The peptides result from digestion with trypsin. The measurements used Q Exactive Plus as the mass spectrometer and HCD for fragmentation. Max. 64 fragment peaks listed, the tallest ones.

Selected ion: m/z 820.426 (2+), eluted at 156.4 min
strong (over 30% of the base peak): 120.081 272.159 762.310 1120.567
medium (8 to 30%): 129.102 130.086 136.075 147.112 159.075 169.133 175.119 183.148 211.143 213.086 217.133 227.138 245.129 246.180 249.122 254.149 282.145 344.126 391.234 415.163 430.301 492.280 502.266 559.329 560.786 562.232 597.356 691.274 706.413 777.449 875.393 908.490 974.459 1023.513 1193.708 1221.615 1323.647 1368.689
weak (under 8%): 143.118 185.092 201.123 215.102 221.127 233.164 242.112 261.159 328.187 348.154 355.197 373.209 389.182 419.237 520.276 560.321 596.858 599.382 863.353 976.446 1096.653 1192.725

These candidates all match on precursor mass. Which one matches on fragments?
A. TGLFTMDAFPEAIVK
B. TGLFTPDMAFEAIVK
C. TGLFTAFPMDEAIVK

Select B (TGLFTPDMAFEAIVK).

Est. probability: 99%
Marked peaks:
| m/z | ion |
|---|---|
| 147.112 | y1 +K |
| 246.180 | y2 +V |
| 430.301 | y4 +AI |
| 706.413 | y6 +FE |
| 777.449 | y7 +A |
| 908.490 | y8 +M |
| 1023.513 | y9 +D |
| 1120.567 | y10 +P |
| 560.786 | y10^2+ |
| 1221.615 | y11 +T |
| 1368.689 | y12 +F |
| 159.075 | b2 +TG |
| 272.159 | b3 +L |
| 520.276 | b5 +FT |
| 129.102 | y1-H2O |
| 130.086 | y1-NH3 |
| 254.149 | b3-H2O |
| 502.266 | b5-H2O |
| 492.280 | a5 |
| 185.092 | internal PD-CO |
| 213.086 | internal PD |
| 221.127 | internal FT-CO |
| 233.164 | internal LF-CO |
| 249.122 | internal FT |
| 261.159 | internal LF |
| 344.126 | internal PDM |
| 348.154 | internal AFE |
| 415.163 | internal PDMA |
| 562.232 | internal PDMAF |
| 691.274 | internal PDMAFE |
| 120.081 | immonium F |